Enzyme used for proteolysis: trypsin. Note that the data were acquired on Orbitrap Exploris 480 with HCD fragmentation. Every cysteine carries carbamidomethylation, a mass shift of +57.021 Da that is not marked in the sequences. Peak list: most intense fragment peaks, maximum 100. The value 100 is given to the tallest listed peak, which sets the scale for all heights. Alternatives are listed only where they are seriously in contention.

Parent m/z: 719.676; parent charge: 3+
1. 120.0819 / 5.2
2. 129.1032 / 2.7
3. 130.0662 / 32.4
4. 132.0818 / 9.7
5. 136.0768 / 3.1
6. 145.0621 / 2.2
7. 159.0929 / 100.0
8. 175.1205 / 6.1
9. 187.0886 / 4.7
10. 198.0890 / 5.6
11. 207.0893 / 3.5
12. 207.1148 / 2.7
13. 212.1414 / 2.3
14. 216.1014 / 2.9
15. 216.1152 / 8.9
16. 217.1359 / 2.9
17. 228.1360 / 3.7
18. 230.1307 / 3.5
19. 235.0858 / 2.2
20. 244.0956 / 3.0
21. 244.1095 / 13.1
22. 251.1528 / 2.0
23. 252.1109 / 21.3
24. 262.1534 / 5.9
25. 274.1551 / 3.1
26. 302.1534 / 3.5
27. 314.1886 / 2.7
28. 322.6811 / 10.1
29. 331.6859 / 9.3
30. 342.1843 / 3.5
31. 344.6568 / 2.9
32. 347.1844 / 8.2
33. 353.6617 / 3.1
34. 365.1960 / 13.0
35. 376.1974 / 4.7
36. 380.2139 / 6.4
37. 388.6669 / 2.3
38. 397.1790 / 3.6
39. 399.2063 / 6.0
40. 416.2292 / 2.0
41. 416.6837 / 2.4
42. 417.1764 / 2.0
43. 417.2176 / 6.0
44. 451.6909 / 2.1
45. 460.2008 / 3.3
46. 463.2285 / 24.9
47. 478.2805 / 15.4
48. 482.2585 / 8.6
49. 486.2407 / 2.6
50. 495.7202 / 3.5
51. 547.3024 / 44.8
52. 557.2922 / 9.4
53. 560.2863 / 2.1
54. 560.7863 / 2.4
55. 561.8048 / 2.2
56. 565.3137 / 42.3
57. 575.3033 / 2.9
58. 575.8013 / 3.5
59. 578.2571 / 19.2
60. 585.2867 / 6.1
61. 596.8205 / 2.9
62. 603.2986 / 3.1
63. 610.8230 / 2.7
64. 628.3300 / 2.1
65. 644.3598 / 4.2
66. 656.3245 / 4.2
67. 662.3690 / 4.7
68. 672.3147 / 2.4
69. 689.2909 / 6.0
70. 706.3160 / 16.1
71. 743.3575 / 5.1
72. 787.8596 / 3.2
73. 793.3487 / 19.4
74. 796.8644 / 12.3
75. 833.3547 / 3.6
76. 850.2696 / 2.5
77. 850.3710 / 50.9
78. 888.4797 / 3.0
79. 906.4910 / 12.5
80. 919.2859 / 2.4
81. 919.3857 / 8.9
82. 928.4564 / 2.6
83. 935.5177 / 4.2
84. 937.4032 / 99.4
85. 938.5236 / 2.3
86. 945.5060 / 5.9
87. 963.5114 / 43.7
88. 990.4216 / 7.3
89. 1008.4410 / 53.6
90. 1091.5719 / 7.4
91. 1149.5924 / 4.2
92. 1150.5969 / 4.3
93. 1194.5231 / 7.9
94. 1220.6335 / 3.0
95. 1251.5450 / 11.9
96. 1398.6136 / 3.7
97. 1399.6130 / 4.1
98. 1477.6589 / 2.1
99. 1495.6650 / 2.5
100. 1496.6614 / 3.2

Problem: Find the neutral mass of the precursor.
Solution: 2156.006 Da, from (m/z − 1.00728) × 3.

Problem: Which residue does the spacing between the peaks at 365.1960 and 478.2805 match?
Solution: The residue mass of leucine or isoleucine (L/I) is 113.0841, which matches the gap of 113.0845.

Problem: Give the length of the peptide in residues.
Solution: 20 residues.

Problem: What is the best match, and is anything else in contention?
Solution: HNLLSPPFGWASGSQDSNSR
Reliability: 99%

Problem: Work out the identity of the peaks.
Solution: 120.08 is Imm-F, 145.06 is SG internal, 159.09 is Imm-W, 175.12 is y1+, 198.09 is SQ-H2O internal, 216.10 is SQ internal, 216.12 is GW-CO internal, 228.14 is NL internal, 235.09 is b2-NH3+, 244.10 is QD internal, 244.11 is GW internal, 252.11 is b2+, 262.15 is y2+, 274.16 is b5-H2O++, 302.15 is PFG internal, 322.68 is b6-H2O++, 331.69 is b6++, 342.18 is PPF internal, 344.66 is y6-H2O++, 347.18 is b3-H2O+, 353.66 is y6++, 365.20 is b3+, 376.20 is y3+, 380.21 is b7++, 388.67 is y7-NH3++, 397.18 is y7++, 399.21 is PPFG internal, 416.68 is y8-H2O++, 417.18 is y8-NH3++, 460.20 is y9-H2O++, 463.23 is y4+, 478.28 is b4+, 482.26 is b9++, 495.72 is y10-H2O++, 547.30 is b5-H2O+, 565.31 is b5+, 575.30 is b10++, 575.80 is b10++ isotope, 578.26 is y5+, 585.29 is PPFGW internal, 610.82 is b11++, 644.36 is b6-H2O+, 656.32 is PPFGWA internal, 662.37 is b6+, 689.29 is y6-NH3+, 706.32 is y6+, 787.86 is y15-H2O++, 793.35 is y7+, 796.86 is y15++, 850.37 is y8+, 888.48 is b8-H2O+, 906.49 is b8+, 919.39 is y9-H2O+, 935.52 is a9+, 937.40 is y9+, 945.51 is b9-H2O+, 963.51 is b9+, 990.42 is y10-H2O+, 1008.44 is y10+, 1149.59 is b10+, 1150.60 is b10+ isotope, 1194.52 is y11+, 1220.63 is b11+, 1251.55 is y12+, 1398.61 is y13+, 1399.61 is y13+ isotope, 1477.66 is y14-H2O+, 1495.67 is y14+, 1496.66 is y14+ isotope